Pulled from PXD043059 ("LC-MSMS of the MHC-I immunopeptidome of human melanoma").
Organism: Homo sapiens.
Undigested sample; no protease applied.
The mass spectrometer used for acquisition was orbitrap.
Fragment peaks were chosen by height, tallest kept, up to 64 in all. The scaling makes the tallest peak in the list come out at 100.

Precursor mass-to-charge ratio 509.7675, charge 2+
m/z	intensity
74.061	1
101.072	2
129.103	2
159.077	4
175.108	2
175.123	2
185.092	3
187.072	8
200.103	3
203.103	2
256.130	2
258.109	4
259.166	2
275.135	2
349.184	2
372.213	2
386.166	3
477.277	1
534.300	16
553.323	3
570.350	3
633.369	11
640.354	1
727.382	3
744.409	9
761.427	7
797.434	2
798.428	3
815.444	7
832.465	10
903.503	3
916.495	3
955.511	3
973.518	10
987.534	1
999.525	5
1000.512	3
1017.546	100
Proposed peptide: DAAQVGKSSR
Estimated confidence: high, 99%
Calculated mass: 1017.5203 Da
Share of listed intensity explained: 32%
Cleavages seen: 7 of 9
Source protein: 3'-5' RNA nuclease TATDN2 (TATDN2, Q93075)
Taxon: Homo sapiens
Precursor neutral mass: 1017.520 Da
Matched peaks:
  534.300 y5
  633.369 y6
  832.465 y8
  187.072 b2
  761.427 y7
  815.444 y8-17
  258.109 b3
  159.077 a2
  903.503 y9
  386.166 b4
  101.072 immonium Q
  349.184 y3
  372.213 y7-18^2
  477.277 y4